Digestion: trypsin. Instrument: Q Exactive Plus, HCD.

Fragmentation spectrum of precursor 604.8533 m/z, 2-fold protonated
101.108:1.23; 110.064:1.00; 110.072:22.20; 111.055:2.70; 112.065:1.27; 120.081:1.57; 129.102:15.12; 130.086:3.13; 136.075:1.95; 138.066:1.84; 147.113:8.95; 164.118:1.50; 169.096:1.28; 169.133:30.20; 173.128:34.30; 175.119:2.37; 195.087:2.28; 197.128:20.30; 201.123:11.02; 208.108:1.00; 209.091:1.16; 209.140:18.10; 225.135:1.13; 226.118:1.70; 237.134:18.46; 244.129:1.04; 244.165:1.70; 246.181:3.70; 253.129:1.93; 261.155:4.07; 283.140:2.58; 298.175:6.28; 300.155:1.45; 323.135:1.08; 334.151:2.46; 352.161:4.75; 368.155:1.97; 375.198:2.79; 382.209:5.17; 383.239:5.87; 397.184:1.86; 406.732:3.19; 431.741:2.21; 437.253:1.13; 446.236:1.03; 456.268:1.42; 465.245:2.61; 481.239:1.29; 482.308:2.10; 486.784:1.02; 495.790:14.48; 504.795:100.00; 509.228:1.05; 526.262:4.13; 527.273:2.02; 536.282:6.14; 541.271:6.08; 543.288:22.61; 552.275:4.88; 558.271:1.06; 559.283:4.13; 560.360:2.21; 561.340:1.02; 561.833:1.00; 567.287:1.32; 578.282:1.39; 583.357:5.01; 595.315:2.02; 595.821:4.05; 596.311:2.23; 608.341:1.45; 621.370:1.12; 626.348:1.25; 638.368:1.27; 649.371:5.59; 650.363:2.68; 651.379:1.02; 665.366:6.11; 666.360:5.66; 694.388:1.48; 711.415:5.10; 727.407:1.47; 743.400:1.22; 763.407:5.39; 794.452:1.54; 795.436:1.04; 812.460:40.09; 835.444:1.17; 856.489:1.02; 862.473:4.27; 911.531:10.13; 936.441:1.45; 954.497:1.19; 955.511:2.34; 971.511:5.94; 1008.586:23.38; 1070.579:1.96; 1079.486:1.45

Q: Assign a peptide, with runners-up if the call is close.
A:
  SLPVTQTVHVK 0.99

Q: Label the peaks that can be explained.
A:
  504.795 y9++
  812.460 y7
  173.128 a2
  169.133 int PV-CO
  1008.586 y9
  110.072 imm. H
  197.128 int PV
  237.134 int VH
  209.140 int VH-CO
  129.102 y1-H2O
  495.790 y9-H2O++
  201.123 b2
  911.531 y8
  147.113 y1
  298.175 b3
  383.239 y3
  711.415 y6
  583.357 y5
  246.181 y2
  406.732 y7++
  130.086 y1-NH3
  482.308 y4
  794.452 y7-H2O
  694.388 y6-NH3
  727.407 b7
  608.341 b6-H2O
  456.268 y8++
  626.348 b6
  101.108 imm. K
  437.253 int TVHV
  795.436 y7-NH3
  561.340 y10++

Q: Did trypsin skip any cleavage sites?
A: Missed cleavages: none.

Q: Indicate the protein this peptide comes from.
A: KOW domain-containing protein (AXG93_1440s1090, A0A176W331), residues 109 to 119 (other genes whose proteins hold it: 1).

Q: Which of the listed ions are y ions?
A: y1, y2, y3, y4, y5, y6, y7, y8, y9 and y10.